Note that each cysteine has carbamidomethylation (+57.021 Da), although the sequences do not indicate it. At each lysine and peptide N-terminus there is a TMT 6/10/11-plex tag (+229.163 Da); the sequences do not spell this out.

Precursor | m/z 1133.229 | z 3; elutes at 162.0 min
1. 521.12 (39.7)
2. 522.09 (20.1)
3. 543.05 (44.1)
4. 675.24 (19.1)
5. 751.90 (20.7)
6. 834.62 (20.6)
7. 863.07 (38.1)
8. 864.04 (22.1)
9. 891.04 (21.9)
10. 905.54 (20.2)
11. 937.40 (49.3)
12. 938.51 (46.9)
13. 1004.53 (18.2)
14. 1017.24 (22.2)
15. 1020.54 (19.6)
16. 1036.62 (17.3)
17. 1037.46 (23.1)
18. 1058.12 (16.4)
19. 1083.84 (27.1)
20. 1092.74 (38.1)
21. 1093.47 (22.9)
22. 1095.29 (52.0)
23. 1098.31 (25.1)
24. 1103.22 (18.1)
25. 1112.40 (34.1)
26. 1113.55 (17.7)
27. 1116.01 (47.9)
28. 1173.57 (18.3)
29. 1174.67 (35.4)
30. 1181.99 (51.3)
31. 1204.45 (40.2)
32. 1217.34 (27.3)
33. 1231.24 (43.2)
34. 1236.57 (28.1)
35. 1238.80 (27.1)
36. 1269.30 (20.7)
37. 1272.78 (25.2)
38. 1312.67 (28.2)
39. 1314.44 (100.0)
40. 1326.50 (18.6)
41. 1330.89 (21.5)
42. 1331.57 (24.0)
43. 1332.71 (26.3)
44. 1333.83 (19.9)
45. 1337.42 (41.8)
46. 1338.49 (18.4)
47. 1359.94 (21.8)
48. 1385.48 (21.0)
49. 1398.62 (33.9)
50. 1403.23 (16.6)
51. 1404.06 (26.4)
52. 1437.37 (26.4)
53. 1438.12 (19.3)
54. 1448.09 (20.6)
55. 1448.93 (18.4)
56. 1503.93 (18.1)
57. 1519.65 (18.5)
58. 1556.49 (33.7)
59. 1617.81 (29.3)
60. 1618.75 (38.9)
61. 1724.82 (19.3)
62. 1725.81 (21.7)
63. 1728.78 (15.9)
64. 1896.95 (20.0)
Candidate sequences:
* ALLGSYAVQAELGDYDAEEHVGNYVSELR (confidence 90%)
Modified residues: only the fixed ones
Calculated mass: 3396.6677 Da
Intensity explained: 24%
Bond coverage: 10 of 28
Species: Homo sapiens
Neutral mass: 3396.665 Da
Peptide ends: one end was not made by the enzyme
Order taken from the database: A1-Y6, Q9-A10, L12-E19, G22-Y24, S26-R29
Fragment annotation:
| m/z | ion |
|---|---|
| 751.90 | y_13++ or b_13++ |
| 834.62 | b_6 |
| 891.04 | y_15++ or b_15++ |
| 905.54 | b_7 |
| 937.40 | y_8 |
| 1004.53 | b_8 |
| 1036.62 | y_9 |
| 1098.31 | y_19++ |
| 1173.57 | y_10 |
| 1181.99 | b_20++ |
| 1231.24 | b_21++ |
| 1332.71 | b_11 |
| 1333.83 | b_11 M+1 |
| 1398.62 | b_24++ |
| 1448.09 | b_25++ |
| 1617.81 | b_14 or y_14 |

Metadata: The sample is from Homo sapiens. Enzyme used for proteolysis: trypsin. Instrument: Orbitrap Fusion (fragmentation by CID). Expect fragment mass errors of up to 0.5 m/z.